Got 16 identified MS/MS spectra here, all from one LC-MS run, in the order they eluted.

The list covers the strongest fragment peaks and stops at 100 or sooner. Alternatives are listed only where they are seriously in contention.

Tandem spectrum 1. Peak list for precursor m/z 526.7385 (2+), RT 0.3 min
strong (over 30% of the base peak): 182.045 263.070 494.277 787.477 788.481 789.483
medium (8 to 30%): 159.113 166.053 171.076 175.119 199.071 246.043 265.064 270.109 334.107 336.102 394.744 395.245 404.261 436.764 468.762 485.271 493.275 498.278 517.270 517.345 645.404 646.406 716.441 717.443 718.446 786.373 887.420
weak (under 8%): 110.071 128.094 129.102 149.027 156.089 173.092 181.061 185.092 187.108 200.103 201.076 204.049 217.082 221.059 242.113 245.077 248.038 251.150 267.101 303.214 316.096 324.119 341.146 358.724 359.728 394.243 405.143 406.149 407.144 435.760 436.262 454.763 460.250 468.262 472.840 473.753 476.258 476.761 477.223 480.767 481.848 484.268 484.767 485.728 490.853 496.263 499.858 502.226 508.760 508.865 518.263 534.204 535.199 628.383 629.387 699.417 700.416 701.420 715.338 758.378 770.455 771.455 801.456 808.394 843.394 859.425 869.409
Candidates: {"DETRVNATM(ox)": 0.90}
PTMs: oxidation on M9
Share of listed intensity explained: 9%
Observed mass: 1051.462 Da
Peaks accounted for: 166.05 is y1 +M(ox) | 267.10 is y2 +T | 808.39 is y7 | 245.08 is b2 +DE | 502.23 is b4 +TR | 715.34 is b6 +VN | 786.37 is b7 +A | 887.42 is b8 +T | 869.41 is b8-H2O | 217.08 is a2 | 758.38 is a7 | 859.43 is a8

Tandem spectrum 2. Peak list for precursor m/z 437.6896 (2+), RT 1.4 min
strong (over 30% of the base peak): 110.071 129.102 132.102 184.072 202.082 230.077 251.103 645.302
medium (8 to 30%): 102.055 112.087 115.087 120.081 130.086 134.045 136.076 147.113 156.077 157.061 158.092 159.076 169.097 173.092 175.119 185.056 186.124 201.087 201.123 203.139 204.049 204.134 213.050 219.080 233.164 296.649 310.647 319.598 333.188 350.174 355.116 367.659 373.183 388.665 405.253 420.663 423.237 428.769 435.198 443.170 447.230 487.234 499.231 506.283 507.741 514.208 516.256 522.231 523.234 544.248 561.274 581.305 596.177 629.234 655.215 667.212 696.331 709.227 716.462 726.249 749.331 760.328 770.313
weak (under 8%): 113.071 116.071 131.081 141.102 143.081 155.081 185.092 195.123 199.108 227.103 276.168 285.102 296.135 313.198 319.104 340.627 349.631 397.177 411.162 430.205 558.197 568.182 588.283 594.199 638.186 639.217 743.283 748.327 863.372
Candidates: {"NDGTHM(ox)AL": 0.99}
PTMs: oxidation on M6
Share of listed intensity explained: 27%
Observed mass: 873.365 Da
Peaks accounted for: 132.10 is y1 +L | 203.14 is y2 +A | 350.17 is y3 +M(ox) | 487.23 is y4 +H | 588.28 is y5 +T | 645.30 is y6 +G | 760.33 is y7 +D | 230.08 is b2 +ND | 743.28 is b7 | 423.24 is y4-CH4SO | 581.31 is y6-CH4SO | 696.33 is y7-CH4SO | 213.05 is b2-NH3 | 655.22 is b6-NH3 | 726.25 is b7-NH3 | 202.08 is a2 | 296.14 is internal-GTH | 411.16 is internal-DGTH | 443.17 is internal-GTHM(ox) | 110.07 is immonium H
Probable co-eluting peptide: DYRSPENNGTR [z=3] - 175.12 is y1 | 276.17 is y2 | 333.19 is y3 | 435.20 is b3 | 447.23 is y4 | 522.23 is b4 | 561.27 is y5 | 748.33 is b6

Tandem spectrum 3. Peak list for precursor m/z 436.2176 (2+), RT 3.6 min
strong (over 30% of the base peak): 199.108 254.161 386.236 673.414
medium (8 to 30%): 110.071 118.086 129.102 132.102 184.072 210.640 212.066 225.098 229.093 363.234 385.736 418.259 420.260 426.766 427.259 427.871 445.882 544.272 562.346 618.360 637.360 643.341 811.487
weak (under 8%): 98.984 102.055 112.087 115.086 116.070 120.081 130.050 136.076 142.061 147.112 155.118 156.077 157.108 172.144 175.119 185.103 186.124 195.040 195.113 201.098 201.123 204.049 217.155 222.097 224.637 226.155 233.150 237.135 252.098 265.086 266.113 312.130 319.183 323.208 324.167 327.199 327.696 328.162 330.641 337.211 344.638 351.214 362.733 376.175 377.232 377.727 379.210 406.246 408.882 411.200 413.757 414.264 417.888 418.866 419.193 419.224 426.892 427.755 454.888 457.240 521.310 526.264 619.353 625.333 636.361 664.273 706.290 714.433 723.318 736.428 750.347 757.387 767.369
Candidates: {"NNVSHSTL": 0.90}
PTMs: none
Share of listed intensity explained: 14%
Observed mass: 870.421 Da
Peaks accounted for: 132.10 is y1 +L | 233.15 is y2 +T | 457.24 is y4 +HS | 544.27 is y5 +S | 643.34 is y6 +V | 757.39 is y7 +N | 229.09 is b2 +NN | 328.16 is b3 +V | 526.26 is y5-H2O | 625.33 is y6-H2O | 212.07 is b2-NH3 | 201.10 is a2 | 110.07 is immonium H

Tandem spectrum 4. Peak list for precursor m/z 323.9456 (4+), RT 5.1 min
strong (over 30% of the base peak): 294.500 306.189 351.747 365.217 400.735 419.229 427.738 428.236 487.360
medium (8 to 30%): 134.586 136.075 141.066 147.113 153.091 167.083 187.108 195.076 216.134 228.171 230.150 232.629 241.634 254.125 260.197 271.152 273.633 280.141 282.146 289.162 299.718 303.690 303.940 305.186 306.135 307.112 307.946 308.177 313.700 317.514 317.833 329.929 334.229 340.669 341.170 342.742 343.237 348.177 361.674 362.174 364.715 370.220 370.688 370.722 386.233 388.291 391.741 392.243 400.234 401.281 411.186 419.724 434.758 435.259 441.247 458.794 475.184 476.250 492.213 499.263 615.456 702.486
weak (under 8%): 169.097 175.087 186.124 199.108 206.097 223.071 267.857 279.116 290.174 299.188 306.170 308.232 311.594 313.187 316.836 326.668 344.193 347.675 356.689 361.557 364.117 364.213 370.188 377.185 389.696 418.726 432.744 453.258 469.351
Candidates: {"KTM(ox)DVSKVKLK": 0.99}
PTMs: oxidation on M3
Share of listed intensity explained: 25%
Observed mass: 1291.753 Da
Peaks accounted for: 147.11 is y1 +K | 260.20 is y2 +L | 388.29 is y3 +K | 487.36 is y4 +V | 615.46 is y5 +K | 308.23 is y5++ | 702.49 is y6 +S | 351.75 is y6++ | 401.28 is y7++ +V | 267.86 is y7+++ | 458.79 is y8++ +D | 230.15 is b2 +KT | 377.19 is b3 +M(ox) | 492.21 is b4 +D | 469.35 is y4-H2O | 299.72 is y5-NH3++ | 342.74 is y6-H2O++ | 343.24 is y6-NH3++ | 313.19 is b3-CH4SO | 475.18 is b4-NH3 | 307.95 is prec-CH4SO++++ | 364.12 is internal-TM(ox)D

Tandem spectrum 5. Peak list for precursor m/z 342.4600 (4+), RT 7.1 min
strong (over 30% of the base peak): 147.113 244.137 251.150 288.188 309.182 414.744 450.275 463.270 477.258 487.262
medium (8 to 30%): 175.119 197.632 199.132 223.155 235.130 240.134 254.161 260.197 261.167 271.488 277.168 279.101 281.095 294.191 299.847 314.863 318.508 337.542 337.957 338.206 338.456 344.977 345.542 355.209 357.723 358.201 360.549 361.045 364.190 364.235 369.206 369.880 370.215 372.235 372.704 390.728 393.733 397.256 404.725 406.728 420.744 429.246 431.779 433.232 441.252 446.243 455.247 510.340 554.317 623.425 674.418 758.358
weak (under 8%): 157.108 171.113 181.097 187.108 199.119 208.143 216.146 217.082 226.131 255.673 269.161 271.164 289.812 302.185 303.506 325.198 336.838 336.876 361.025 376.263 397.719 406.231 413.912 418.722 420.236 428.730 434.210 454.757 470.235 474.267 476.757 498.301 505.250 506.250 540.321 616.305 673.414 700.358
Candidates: {"RSKDEKILHIK": 0.99}
PTMs: none
Share of listed intensity explained: 28%
Observed mass: 1365.811 Da
Peaks accounted for: 147.11 is y1 +K | 260.20 is y2 +I | 397.26 is y3 +H | 199.13 is y3++ | 510.34 is y4 +L | 255.67 is y4++ | 623.43 is y5 +I | 376.26 is y6++ +K | 294.19 is y7+++ +E | 498.30 is y8++ +D | 372.24 is b3 +RSK | 487.26 is b4 +D | 616.31 is b5 +E | 372.70 is b6++ +K | 429.25 is b7++ +I | 554.32 is b9++ +LH | 369.88 is b9+++ | 431.78 is y7-H2O++ | 226.13 is b2-H2O | 355.21 is b3-NH3 | 470.24 is b4-NH3 | 235.13 is b4-H2O++ | 364.19 is b6-NH3++ | 420.24 is b7-H2O++ | 216.15 is a2 | 337.96 is prec-H2O++++ | 338.21 is prec-NH3++++ | 364.24 is internal-ILH | 338.46 is prec-NH3++++ isotope | 370.22 is b9+++ isotope

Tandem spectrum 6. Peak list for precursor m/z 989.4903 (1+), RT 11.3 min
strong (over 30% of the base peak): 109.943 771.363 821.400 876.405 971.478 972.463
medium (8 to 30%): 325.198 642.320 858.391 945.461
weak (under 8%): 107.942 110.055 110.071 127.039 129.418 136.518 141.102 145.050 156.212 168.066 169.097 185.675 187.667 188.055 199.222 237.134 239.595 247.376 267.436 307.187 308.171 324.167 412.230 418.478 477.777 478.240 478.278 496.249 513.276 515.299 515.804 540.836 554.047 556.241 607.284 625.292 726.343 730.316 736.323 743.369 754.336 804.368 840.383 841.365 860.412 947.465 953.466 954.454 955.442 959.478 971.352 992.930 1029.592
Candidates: {"APRSTEESL": 0.99}
PTMs: none
Share of listed intensity explained: 46%
Observed mass: 988.483 Da
Peaks accounted for: 821.40 is y7 | 169.10 is b2 +AP | 325.20 is b3 +R | 412.23 is b4 +S | 513.28 is b5 +T | 642.32 is b6 +E | 771.36 is b7 +E | 858.39 is b8 +S | 804.37 is y7-NH3 | 496.25 is b5-NH3 | 625.29 is b6-NH3 | 754.34 is b7-NH3 | 840.38 is b8-H2O | 841.37 is b8-NH3 | 141.10 is a2 | 743.37 is a7 | 971.48 is prec-H2O | 972.46 is prec-NH3

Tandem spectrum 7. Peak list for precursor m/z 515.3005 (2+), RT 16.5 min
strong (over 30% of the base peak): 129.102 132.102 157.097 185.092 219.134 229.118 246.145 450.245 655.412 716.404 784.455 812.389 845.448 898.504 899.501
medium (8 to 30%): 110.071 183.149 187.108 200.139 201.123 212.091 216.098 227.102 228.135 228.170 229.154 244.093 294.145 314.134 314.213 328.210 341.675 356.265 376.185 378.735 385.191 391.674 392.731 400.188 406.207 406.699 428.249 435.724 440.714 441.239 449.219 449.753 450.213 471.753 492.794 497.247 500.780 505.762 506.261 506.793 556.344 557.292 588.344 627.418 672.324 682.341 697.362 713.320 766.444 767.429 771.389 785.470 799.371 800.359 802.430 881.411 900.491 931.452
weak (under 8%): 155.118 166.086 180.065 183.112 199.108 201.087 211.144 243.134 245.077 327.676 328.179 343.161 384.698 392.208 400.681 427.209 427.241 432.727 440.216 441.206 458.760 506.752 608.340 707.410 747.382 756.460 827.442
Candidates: {"KVKELGENL": 0.90, "VKKDALENL": 0.05}
PTMs: none
Share of listed intensity explained: 30%
Observed mass: 1028.586 Da
Peaks accounted for for the first candidate: 132.10 is y1 +L | 246.15 is y2 +N | 802.43 is y7 | 228.17 is b2 +KV | 356.27 is b3 +K | 655.41 is b6 +ELG | 328.21 is b6++ | 784.46 is b7 +E | 392.73 is b7++ | 898.50 is b8 +N | 449.75 is b8++ | 228.14 is y2-H2O | 229.12 is y2-NH3 | 211.14 is b2-NH3 | 766.44 is b7-H2O | 767.43 is b7-NH3 | 441.24 is b8-NH3++ | 627.42 is a6 | 756.46 is a7 | 428.25 is internal-KELG

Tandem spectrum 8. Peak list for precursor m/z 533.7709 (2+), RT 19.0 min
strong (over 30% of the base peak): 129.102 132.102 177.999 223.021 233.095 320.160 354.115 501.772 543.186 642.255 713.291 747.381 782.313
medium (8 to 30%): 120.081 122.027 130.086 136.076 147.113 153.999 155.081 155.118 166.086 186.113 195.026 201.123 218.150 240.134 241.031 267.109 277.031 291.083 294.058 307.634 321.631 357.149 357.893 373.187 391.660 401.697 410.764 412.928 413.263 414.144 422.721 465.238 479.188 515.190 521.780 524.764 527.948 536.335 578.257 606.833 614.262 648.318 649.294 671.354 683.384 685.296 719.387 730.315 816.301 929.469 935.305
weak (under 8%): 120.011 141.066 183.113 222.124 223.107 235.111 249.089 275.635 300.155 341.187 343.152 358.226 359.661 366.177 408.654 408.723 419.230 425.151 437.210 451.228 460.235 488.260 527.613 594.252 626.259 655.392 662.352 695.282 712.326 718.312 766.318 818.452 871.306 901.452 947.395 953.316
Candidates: {"M(ox)TKRDVPGF": 0.90}
PTMs: oxidation on M1
Share of listed intensity explained: 15%
Observed mass: 1065.527 Da
Peaks accounted for: 166.09 is y1 +F | 223.11 is y2 +G | 320.16 is y3 +P | 419.23 is y4 +V | 818.45 is y7 +KRD | 249.09 is b2 +M(ox)T | 648.32 is b5 +KRD | 747.38 is b6 +V | 422.72 is b7++ +P | 901.45 is b8 +G | 451.23 is b8++ | 683.38 is b6-CH4SO | 719.39 is a6 | 501.77 is prec-CH4SO++ | 524.76 is prec-H2O++ | 120.08 is immonium F

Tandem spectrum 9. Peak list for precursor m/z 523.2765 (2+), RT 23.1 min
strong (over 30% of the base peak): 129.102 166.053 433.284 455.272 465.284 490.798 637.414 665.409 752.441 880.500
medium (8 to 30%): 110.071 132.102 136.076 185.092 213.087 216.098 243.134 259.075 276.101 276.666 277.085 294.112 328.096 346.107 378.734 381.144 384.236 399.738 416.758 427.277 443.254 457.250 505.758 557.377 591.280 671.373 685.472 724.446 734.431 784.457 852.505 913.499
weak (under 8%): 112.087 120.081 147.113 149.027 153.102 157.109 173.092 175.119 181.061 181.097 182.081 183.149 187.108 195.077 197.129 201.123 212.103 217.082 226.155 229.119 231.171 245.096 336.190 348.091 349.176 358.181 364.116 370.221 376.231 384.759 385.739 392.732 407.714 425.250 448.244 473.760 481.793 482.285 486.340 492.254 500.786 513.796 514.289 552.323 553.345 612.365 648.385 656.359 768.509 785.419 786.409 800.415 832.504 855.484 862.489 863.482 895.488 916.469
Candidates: {"RLNAPLSQM(ox)": 0.99}
PTMs: oxidation on M9
Share of listed intensity explained: 42%
Observed mass: 1044.538 Da
Peaks accounted for: 166.05 is y1 +M(ox) | 294.11 is y2 +Q | 381.14 is y3 +S | 591.28 is y5 +PL | 384.24 is b3 +RLN | 455.27 is b4 +A | 552.32 is b5 +P | 276.67 is b5++ | 665.41 is b6 +L | 752.44 is b7 +S | 880.50 is b8 +Q | 276.10 is y2-H2O | 277.09 is y2-NH3 | 364.12 is y3-NH3 | 648.39 is b6-NH3 | 734.43 is b7-H2O | 862.49 is b8-H2O | 427.28 is a4 | 637.41 is a6 | 724.45 is a7 | 852.51 is a8 | 112.09 is immonium R-NH3

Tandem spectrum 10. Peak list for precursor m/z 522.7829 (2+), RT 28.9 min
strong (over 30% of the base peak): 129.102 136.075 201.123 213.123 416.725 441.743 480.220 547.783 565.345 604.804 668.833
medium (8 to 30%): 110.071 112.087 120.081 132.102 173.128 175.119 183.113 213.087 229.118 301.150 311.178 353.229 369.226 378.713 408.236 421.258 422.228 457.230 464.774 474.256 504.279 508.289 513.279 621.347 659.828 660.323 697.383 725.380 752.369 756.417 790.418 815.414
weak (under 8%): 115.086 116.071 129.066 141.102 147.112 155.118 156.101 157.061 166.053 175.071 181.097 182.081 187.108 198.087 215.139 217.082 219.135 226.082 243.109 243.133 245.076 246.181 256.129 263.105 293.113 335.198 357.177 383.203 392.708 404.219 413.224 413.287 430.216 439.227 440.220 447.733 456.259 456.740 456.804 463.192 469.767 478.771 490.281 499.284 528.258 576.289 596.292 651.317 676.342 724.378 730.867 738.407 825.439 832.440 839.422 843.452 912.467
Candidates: {"(pyro)-QPRDPVRPP": 0.99}
PTMs: cyclisation to pyroglutamate on the N-terminus
Share of listed intensity explained: 23%
Observed mass: 1043.551 Da
Peaks accounted for: 116.07 is y1 +P | 213.12 is y2 +P | 369.23 is y3 +R | 565.35 is y5 +PV | 480.22 is b4 | 676.34 is b6 +PV | 832.44 is b7 +R | 416.73 is b7++ | 463.19 is b4-NH3 | 815.41 is b7-NH3 | 912.47 is b8-NH3 | 456.74 is b8-NH3++ | 181.10 is a2 | 353.23 is internal-PVR | 112.09 is immonium R-NH3

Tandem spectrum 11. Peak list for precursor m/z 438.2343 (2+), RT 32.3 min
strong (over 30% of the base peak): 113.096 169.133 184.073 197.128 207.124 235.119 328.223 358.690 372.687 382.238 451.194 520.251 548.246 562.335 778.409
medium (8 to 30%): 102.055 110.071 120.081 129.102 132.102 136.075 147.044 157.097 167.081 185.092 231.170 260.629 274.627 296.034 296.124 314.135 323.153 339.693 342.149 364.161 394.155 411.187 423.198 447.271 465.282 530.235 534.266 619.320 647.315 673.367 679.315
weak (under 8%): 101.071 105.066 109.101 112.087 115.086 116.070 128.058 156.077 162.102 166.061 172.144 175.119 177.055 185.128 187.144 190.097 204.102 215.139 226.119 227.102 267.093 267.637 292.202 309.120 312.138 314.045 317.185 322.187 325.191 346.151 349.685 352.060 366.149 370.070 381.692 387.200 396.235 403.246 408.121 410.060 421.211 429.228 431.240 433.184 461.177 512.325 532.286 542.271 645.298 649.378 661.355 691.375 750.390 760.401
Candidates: {"PSEPHPVL": 0.99}
PTMs: none
Share of listed intensity explained: 45%
Observed mass: 874.454 Da
Peaks accounted for: 132.10 is y1 +L | 231.17 is y2 +V | 328.22 is y3 +P | 465.28 is y4 +H | 562.34 is y5 +P | 691.38 is y6 +E | 778.41 is y7 +S | 185.09 is b2 +PS | 314.14 is b3 +E | 411.19 is b4 +P | 548.25 is b5 +H | 274.63 is b5++ | 645.30 is b6 +P | 323.15 is b6++ | 372.69 is b7++ +V | 447.27 is y4-H2O | 673.37 is y6-H2O | 760.40 is y7-H2O | 167.08 is b2-H2O | 296.12 is b3-H2O | 530.24 is b5-H2O | 157.10 is a2 | 520.25 is a5 | 429.23 is prec-H2O++ | 346.15 is internal-EPH-H2O | 364.16 is internal-EPH | 431.24 is internal-PHPV | 451.19 is internal-SEPH | 102.06 is immonium E | 110.07 is immonium H

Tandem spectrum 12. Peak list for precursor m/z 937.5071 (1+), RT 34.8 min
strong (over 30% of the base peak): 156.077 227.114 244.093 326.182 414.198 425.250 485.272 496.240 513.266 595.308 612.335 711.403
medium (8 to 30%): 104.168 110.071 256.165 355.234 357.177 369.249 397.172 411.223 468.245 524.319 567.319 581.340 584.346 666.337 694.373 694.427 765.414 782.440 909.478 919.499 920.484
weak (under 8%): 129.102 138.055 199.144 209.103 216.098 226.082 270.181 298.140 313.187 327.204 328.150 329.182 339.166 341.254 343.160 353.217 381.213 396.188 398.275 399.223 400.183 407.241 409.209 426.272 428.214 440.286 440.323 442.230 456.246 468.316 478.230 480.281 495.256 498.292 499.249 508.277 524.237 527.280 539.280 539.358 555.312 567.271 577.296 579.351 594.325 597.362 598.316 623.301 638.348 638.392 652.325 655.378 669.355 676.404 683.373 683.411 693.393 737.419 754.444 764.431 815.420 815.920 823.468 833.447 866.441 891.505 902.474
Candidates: {"NELGVVVAH": 0.99}
PTMs: none
Share of listed intensity explained: 77%
Observed mass: 936.500 Da
Peaks accounted for: 156.08 is y1 +H | 227.11 is y2 +A | 326.18 is y3 +V | 425.25 is y4 +V | 524.32 is y5 +V | 581.34 is y6 +G | 694.43 is y7 +L | 823.47 is y8 +E | 244.09 is b2 +NE | 357.18 is b3 +L | 414.20 is b4 +G | 513.27 is b5 +V | 612.34 is b6 +V | 711.40 is b7 +V | 782.44 is b8 +A | 209.10 is y2-H2O | 407.24 is y4-H2O | 396.19 is b4-H2O | 397.17 is b4-NH3 | 495.26 is b5-H2O | 496.24 is b5-NH3 | 594.33 is b6-H2O | 595.31 is b6-NH3 | 693.39 is b7-H2O | 694.37 is b7-NH3 | 764.43 is b8-H2O | 765.41 is b8-NH3 | 216.10 is a2 | 329.18 is a3 | 485.27 is a5 | 683.41 is a7 | 754.44 is a8 | 919.50 is prec-H2O | 920.48 is prec-NH3 | 199.14 is internal-VV | 256.17 is internal-GVV | 270.18 is internal-LGV | 355.23 is internal-GVVV | 369.25 is internal-LGVV | 399.22 is internal-ELGV | 110.07 is immonium H

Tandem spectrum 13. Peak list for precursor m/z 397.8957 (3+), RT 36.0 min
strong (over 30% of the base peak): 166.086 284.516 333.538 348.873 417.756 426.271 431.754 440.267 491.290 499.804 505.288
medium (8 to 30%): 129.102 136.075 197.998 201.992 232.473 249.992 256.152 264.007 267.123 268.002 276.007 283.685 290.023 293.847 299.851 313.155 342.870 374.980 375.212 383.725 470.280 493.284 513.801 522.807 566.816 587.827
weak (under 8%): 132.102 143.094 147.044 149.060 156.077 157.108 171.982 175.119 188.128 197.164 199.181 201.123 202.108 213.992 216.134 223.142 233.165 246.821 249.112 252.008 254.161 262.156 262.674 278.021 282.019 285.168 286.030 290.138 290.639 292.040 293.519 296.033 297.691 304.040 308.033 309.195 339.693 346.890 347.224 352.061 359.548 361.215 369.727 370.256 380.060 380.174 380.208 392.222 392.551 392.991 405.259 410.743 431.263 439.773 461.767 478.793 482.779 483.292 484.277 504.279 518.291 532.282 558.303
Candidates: {"RPRREALFF": 0.99}
PTMs: none
Share of listed intensity explained: 25%
Observed mass: 1190.665 Da
Peaks accounted for: 166.09 is y1 +F | 313.16 is y2 +F | 518.29 is y8++ | 254.16 is b2 +RP | 283.69 is b4++ +RR | 383.73 is b6++ +EA | 440.27 is b7++ +L | 513.80 is b8++ +F | 339.69 is b5-NH3++ | 375.21 is b6-NH3++ | 431.26 is b7-H2O++ | 431.75 is b7-NH3++ | 505.29 is b8-NH3++ | 392.22 is prec-NH3+++

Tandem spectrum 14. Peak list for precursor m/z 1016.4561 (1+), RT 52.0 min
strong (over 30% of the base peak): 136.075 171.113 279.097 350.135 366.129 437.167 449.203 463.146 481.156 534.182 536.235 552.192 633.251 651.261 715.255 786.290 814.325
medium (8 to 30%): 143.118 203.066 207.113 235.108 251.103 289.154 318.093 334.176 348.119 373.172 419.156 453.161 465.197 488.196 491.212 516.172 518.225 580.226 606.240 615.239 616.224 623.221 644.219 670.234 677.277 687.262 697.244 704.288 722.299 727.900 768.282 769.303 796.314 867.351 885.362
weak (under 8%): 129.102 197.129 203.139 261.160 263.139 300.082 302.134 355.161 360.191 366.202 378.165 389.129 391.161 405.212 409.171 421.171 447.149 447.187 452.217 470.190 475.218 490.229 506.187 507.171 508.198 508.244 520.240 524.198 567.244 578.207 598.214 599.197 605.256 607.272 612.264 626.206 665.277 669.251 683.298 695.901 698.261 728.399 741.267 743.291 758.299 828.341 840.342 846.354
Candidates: {"VAYDSDYAL": 0.99}
PTMs: none
Share of listed intensity explained: 48%
Observed mass: 1015.449 Da
Peaks accounted for: 203.14 is y2 +AL | 366.20 is y3 +Y | 846.35 is y7 | 171.11 is b2 +VA | 334.18 is b3 +Y | 449.20 is b4 +D | 536.24 is b5 +S | 651.26 is b6 +D | 814.33 is b7 +Y | 885.36 is b8 +A | 665.28 is y6-H2O | 828.34 is y7-H2O | 518.23 is b5-H2O | 633.25 is b6-H2O | 796.31 is b7-H2O | 867.35 is b8-H2O | 143.12 is a2 | 508.24 is a5 | 300.08 is internal-DSD-H2O | 318.09 is internal-DSD | 348.12 is internal-YDS-H2O | 350.14 is internal-AYD | 366.13 is internal-YDS | 437.17 is internal-AYDS | 481.16 is internal-YDSD | 136.08 is immonium Y

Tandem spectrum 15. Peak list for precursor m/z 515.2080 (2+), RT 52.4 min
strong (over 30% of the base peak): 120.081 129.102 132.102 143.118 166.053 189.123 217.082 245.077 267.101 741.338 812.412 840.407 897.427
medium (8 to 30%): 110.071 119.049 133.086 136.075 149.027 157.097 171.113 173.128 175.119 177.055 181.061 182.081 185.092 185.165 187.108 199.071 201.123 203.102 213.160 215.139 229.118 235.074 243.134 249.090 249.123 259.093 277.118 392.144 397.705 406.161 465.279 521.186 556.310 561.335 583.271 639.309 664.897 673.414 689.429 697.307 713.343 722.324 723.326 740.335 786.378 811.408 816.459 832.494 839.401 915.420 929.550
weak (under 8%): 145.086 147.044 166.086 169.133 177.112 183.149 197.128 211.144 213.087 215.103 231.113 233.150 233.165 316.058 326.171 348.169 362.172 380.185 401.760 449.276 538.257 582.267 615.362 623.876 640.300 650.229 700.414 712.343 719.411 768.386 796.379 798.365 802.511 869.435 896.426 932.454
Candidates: {"DEFEELTM(ox)": 0.99}
PTMs: oxidation on M8
Share of listed intensity explained: 25%
Observed mass: 1028.401 Da
Peaks accounted for: 166.05 is y1 +M(ox) | 267.10 is y2 +T | 380.19 is y3 +L | 245.08 is b2 +DE | 392.14 is b3 +F | 521.19 is b4 +E | 650.23 is b5 +E | 203.10 is y2-CH4SO | 249.09 is y2-H2O | 362.17 is y3-H2O | 217.08 is a2 | 406.16 is internal-EFE | 120.08 is immonium F

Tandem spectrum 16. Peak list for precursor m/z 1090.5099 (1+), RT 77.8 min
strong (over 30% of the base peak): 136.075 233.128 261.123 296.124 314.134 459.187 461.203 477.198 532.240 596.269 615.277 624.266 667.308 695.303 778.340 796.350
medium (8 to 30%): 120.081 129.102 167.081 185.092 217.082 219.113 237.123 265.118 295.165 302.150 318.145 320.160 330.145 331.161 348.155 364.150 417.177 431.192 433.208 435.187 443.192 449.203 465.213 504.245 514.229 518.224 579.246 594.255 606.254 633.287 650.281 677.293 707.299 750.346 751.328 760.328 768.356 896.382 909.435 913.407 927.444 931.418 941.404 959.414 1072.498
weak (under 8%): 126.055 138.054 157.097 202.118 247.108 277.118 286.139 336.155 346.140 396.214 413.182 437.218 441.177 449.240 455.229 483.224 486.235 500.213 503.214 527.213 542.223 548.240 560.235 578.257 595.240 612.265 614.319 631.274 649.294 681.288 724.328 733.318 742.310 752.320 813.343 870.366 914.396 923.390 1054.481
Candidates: {"YPSEFATYL": 0.99}
PTMs: none
Share of listed intensity explained: 67%
Observed mass: 1089.503 Da
Peaks accounted for: 295.17 is y2 +YL | 396.21 is y3 +T | 614.32 is y5 +FA | 927.44 is y8 +PSE | 261.12 is b2 +YP | 348.16 is b3 +S | 477.20 is b4 +E | 624.27 is b5 +F | 695.30 is b6 +A | 796.35 is b7 +T | 959.41 is b8 +Y | 449.24 is y4-H2O | 909.44 is y8-H2O | 459.19 is b4-H2O | 606.25 is b5-H2O | 677.29 is b6-H2O | 778.34 is b7-H2O | 941.40 is b8-H2O | 233.13 is a2 | 320.16 is a3 | 449.20 is a4 | 596.27 is a5 | 667.31 is a6 | 768.36 is a7 | 931.42 is a8 | 1072.50 is prec-H2O | 296.12 is internal-PSE-H2O | 314.13 is internal-PSE | 318.15 is internal-ATY-H2O | 336.16 is internal-ATY | 346.14 is internal-SEF-H2O | 364.15 is internal-SEF | 435.19 is internal-SEFA | 461.20 is internal-PSEF | 483.22 is internal-FATY | 532.24 is internal-PSEFA | 633.29 is internal-PSEFAT | 120.08 is immonium F | 136.08 is immonium Y

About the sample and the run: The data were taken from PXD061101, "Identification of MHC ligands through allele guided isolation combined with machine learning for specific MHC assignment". Species of origin: Homo sapiens. The study tests how the acetonitrile concentration used to elute MHC class I ligands from C18 cartridges changes which ligands are recovered, including modified peptides and allele-specific ligands. Immunoprecipitated MHC eluates from one cell line lysate were split and eluted with 5%, 20%, 35%, 50% acetonitrile or a sequential mix. The data also support a new MHC class I ligand prediction algorithm. No enzymatic digestion preceded the measurement of these peptides. Acquisition: HCD on Q Exactive.